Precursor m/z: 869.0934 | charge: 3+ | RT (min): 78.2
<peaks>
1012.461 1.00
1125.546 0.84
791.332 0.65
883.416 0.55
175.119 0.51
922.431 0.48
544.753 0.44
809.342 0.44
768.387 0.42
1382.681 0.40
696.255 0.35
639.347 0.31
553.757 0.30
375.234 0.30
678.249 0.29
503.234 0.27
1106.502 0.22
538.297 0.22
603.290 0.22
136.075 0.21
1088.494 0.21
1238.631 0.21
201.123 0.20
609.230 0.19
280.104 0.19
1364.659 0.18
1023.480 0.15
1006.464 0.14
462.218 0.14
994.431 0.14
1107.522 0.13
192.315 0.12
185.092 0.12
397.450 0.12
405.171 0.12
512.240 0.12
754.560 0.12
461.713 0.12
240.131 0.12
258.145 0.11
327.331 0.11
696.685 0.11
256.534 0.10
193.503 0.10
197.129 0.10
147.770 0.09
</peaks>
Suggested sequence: (+27.99)-HNVDDSLLTTVGSLLEDETYTVR - 85%
Modified residues: formylation on the N-terminus
Elemental formula: C111H177N29O43
Theoretical neutral mass: 2604.2555 Da
Explained intensity: 83%
Cleavages seen: 16 of 22
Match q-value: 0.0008
Observed mass: 2604.258 Da
Residues the ladder does not order: H1-N2, V3-D5, T10-V11, G12-S13, T21-V22
Peak assignments: 136.075 [imm. Y], 175.119 [y(1)], 201.123 [internal SL], 258.145 [internal TVG], 280.104 [b(2)], 375.234 [y(3)], 405.171 [b(7)++], 461.713 [b(8)++], 503.234 [b(9)-H2O++], 512.240 [b(9)++], 538.297 [y(4)], 553.757 [b(10)-H2O++], 603.290 [b(11)-H2O++], 609.230 [b(5)], 639.347 [y(5)], 678.249 [b(6)-H2O], 696.255 [b(6)], 768.387 [y(6)], 791.332 [b(7)-H2O], 809.342 [b(7)], 883.416 [y(7)], 922.431 [b(8)], 994.431 [y(8)-H2O], 1006.464 [b(9)-NH3], 1012.461 [y(8)], 1023.480 [b(9)], 1106.502 [b(10)-H2O], 1107.522 [y(9)-H2O], 1125.546 [y(9)], 1238.631 [y(10)], 1364.659 [y(12)-H2O], 1382.681 [y(12)]

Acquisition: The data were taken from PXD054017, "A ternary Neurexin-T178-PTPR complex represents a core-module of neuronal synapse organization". Species in the dataset: Mus musculus and Rattus norvegicus. Proteins were digested with trypsin.